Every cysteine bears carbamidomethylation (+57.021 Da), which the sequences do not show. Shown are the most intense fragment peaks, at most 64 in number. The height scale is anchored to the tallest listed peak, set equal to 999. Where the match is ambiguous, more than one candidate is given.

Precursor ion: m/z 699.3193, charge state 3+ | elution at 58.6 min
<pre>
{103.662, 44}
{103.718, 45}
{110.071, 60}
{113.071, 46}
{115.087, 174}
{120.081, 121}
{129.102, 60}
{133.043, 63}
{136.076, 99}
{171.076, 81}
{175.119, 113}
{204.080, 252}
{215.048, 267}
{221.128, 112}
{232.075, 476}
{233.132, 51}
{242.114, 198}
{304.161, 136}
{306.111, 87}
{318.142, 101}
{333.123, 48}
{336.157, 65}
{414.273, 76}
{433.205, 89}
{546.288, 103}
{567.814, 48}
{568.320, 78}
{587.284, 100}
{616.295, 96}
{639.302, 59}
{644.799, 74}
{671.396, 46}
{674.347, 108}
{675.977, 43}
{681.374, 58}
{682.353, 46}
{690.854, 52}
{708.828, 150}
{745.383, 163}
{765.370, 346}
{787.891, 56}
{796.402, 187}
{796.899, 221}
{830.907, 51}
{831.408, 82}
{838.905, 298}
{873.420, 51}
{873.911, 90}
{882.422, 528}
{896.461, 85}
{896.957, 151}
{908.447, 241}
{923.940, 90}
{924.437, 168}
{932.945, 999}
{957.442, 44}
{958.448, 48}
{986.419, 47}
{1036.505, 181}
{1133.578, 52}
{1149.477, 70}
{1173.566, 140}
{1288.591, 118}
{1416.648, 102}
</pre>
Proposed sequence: ACTSFIQDHQYAQLEER
Assignment confidence: confident, 99%
Formula: C89H134N26O31S
Bond coverage: 15 of 16
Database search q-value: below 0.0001
Observed mass: 2094.936 Da
Assigned peaks: y15++ 932.945, y14++ 882.422, b2+ 232.075, y12++ 765.370, y13++ 838.905, a2+ 204.080, y7+ 908.447, y8+ 1036.505, y15-NH3++ 924.437, y6+ 745.383, y11++ 708.828, y9+ 1173.566, y2+ 304.161, Imm-F 120.081, y10+ 1288.591, y1+ 175.119, y5+ 674.347, y4+ 546.288, y11+ 1416.648, internal TSF-H2O 318.142, y9++ 587.284, Imm-Y 136.076, y15-H2O++ 923.940, y14-NH3++ 873.911, y3+ 433.205, y10++ 644.799, internal TSF 336.157, Imm-C(cam) 133.043, Imm-H 110.071, y14-H2O++ 873.420, b3+ 333.123

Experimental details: The proteins were cleaved with trypsin. Instrument: Orbitrap Exploris 480; fragmentation: HCD.